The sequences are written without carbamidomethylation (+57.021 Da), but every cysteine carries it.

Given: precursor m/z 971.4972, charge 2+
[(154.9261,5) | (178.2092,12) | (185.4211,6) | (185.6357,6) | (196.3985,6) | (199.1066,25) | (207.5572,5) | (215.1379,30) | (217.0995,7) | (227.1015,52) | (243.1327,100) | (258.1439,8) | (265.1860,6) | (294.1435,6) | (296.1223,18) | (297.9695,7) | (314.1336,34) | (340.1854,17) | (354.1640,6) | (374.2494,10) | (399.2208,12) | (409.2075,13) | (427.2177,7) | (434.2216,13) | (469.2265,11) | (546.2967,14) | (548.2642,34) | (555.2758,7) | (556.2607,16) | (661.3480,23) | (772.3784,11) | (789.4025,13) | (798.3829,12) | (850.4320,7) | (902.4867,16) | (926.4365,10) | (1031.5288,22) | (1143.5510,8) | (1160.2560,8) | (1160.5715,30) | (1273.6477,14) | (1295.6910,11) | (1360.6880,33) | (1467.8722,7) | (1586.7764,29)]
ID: IELPESIEELQLNSAEK
How sure: secure, 99%
Could also be: n/a
Modified residues: none | Elemental formula: C84H140N20O32 | Error: -7.4 ppm | Share of listed intensity explained: 77% | Cleavages seen: 11 of 16 | Protein match: Histidine--tRNA ligase (hisS, A5F9R5) | Position in protein: 80-96 | Organism: Flavobacterium johnsoniae | Measured neutral mass: 1940.980 Da
What each peak is:
- 199.1066: int(PE-CO)
- 215.1379: a2
- 227.1015: int(PE)
- 243.1327: b2
- 258.1439: y2-H2O
- 296.1223: int(PES-H2O)
- 314.1336: int(PES)
- 340.1854: int(ELP)
- 427.2177: int(LPES)
- 434.2216: y4
- 469.2265: int(ELPE)
- 548.2642: y5
- 556.2607: int(PESIE)
- 661.3480: y6
- 772.3784: y7-NH3
- 789.4025: y7
- 850.4320: y15++
- 902.4867: y8
- 1031.5288: y9
- 1143.5510: y10-NH3
- 1160.5715: y10
- 1273.6477: y11
- 1360.6880: y12
- 1586.7764: y14

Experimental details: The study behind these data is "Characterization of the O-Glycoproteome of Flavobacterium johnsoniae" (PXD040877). The sample analysed here came from Flavobacterium johnsoniae UW101. Proteins were proteolysed with trypsin. Instrument | Orbitrap Fusion Lumos.